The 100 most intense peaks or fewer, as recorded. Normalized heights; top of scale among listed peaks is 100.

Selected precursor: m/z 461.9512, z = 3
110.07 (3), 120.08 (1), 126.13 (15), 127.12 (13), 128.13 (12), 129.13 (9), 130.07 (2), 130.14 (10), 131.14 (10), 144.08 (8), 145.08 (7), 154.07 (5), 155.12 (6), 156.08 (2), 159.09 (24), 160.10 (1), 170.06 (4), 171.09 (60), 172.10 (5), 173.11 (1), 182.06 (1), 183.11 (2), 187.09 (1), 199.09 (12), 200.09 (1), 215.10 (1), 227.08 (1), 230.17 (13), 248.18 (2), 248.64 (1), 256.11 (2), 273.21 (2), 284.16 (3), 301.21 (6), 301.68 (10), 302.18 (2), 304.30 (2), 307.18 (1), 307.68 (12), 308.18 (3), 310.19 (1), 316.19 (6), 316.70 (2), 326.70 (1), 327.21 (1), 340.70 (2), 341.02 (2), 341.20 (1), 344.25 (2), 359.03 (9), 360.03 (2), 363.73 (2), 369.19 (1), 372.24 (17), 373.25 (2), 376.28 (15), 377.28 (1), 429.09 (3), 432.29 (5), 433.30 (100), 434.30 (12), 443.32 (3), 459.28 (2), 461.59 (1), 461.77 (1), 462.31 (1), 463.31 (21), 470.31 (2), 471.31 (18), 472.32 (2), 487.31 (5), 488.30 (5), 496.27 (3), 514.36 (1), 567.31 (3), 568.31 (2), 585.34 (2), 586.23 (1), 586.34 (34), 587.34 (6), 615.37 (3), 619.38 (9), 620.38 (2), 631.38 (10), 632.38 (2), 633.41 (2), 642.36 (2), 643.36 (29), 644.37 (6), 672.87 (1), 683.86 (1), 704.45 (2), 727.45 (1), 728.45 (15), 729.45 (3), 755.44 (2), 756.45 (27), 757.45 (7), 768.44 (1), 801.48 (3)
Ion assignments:
mz,ion
376.28,y1
433.30,y2
633.41,y4
704.45,y5
496.27,b2
248.64,b2^2+
567.31,b3
284.16,b3^2+
340.70,b4^2+
110.07,immonium H
230.17,whole tag
126.13,tag reporter
127.12,tag reporter
128.13,tag reporter
129.13,tag reporter
130.14,tag reporter
131.14,tag reporter
341.20,b4^2+ 13C
377.28,y1 13C
434.30,y2 13C
568.31,b3 13C
ID: [TMT6plex]-EHALASLGK[TMT6plex], high, 98%
PTMs: a TMT 6/10/11-plex tag on the N-terminus and a TMT 6/10/11-plex tag on K9
Molecular formula: C56[13C]8H108N14[15N]2O17
Monoisotopic mass: 1382.8287 Da
Precursor mass error: +2.2 ppm
Backbone bonds with an ion: 6 of 8
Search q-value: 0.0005
From protein: Zinc phosphodiesterase ELAC protein 2 (Elac2, Q8CGS5)
Residues: 562-570
Measured neutral mass: 1382.832 Da
Residues the ladder does not order: E1-H2, S6-L7

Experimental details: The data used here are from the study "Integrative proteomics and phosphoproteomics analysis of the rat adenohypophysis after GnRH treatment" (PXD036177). Origin (species): Rattus norvegicus. The sample was digested using trypsin. Spectra were acquired by HCD fragmentation; the instrument was Q Exactive HF.